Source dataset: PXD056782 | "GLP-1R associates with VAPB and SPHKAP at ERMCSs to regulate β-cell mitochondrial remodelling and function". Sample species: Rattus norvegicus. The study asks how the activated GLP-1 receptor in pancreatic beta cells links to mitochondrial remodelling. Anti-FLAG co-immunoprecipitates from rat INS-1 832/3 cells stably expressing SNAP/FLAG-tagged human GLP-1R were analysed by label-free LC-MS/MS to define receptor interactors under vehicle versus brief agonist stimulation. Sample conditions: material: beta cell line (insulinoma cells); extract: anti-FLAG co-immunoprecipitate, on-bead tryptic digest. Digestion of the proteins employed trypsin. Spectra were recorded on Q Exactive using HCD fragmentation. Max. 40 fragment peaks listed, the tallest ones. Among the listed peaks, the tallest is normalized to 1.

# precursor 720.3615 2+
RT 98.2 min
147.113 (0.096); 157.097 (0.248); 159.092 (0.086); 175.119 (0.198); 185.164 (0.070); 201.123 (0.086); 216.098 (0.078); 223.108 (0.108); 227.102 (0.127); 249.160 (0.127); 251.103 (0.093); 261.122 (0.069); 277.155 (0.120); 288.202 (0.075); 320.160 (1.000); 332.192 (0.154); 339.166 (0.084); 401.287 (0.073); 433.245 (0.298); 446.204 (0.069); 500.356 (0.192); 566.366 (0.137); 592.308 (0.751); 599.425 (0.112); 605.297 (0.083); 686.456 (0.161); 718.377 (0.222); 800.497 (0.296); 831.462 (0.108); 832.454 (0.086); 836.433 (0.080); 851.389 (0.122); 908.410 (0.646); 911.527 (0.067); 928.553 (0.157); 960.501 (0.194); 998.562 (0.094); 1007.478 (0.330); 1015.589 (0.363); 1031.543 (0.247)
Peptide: (+43.01)-LYIVGGSDPYGQK
Confidence in the match: strong
PTMs: carbamylation on the N-terminus | Molecular formula: C65H98N16O21 | Error: -0.6 ppm | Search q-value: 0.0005 | Neutral mass: 1438.708 Da
Identified fragments: b2 320.160, y5 592.308, y9 908.410, y10 1007.478, b3 433.245, b1 157.097, y3 332.192, YI-CO internal 249.160, y8 851.389, YI internal 277.155, y1 147.113, PYGQ internal 446.204, PY internal 261.122